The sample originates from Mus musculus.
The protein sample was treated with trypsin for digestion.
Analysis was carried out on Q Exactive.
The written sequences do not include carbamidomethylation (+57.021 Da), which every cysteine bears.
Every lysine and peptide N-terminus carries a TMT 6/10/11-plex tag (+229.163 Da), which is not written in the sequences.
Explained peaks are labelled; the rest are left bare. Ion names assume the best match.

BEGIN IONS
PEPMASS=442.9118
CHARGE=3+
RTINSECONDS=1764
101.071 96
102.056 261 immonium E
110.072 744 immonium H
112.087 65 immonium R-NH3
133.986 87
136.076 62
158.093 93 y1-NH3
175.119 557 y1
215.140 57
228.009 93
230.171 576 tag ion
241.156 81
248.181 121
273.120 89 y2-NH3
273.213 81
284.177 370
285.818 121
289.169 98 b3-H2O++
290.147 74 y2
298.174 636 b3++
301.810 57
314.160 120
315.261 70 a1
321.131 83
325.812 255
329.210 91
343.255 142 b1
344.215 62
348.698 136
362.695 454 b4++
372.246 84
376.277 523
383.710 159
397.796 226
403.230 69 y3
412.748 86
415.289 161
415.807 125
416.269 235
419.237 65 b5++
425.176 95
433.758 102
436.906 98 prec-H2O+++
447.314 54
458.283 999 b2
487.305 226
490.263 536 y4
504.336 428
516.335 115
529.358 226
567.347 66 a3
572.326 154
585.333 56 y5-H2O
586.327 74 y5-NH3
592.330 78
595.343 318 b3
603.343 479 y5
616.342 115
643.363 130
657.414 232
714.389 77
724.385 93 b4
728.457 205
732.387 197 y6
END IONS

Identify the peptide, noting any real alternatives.
1. LDHELSLDR (0.99)

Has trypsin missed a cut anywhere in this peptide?
None present.